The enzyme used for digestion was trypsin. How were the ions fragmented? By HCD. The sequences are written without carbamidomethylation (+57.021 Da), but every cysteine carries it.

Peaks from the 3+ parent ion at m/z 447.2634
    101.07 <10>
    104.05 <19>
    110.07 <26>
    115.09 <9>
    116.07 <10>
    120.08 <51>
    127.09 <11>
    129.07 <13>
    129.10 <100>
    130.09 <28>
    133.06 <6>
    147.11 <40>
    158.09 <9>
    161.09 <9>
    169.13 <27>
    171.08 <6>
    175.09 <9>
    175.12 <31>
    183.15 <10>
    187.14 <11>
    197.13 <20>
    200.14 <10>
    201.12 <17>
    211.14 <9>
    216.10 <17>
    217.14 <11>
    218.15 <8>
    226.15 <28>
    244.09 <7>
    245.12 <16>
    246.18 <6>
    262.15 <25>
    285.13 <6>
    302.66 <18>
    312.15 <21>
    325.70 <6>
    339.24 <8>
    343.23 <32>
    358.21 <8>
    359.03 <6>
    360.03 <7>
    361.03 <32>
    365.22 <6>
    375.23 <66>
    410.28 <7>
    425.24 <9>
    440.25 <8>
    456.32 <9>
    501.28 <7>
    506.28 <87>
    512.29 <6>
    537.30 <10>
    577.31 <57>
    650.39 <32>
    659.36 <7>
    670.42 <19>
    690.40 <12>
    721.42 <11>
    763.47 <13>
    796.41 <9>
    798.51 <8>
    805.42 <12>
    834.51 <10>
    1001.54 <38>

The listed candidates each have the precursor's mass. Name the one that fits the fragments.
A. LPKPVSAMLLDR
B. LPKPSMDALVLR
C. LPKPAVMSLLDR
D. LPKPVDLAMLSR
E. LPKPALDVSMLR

Chosen: D (LPKPVDLAMLSR).

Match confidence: 99%
Assignments: 175.12 y1 | 262.15 y2 | 375.23 y3 | 506.28 y4 | 577.31 y5 | 690.40 y6 | 805.42 y7 | 1001.54 y9 | 501.28 y9(2+) | 211.14 b2 | 339.24 b3 | 650.39 b6 | 325.70 b6(2+) | 763.47 b7 | 834.51 b8 | 158.09 y1-17 | 245.12 y2-17 | 358.21 y3-17 | 183.15 a2 | 312.15 internal-PVD | 425.24 internal-PVDL | 440.25 internal-KPVD | 537.30 internal-PKPVD | 104.05 immonium M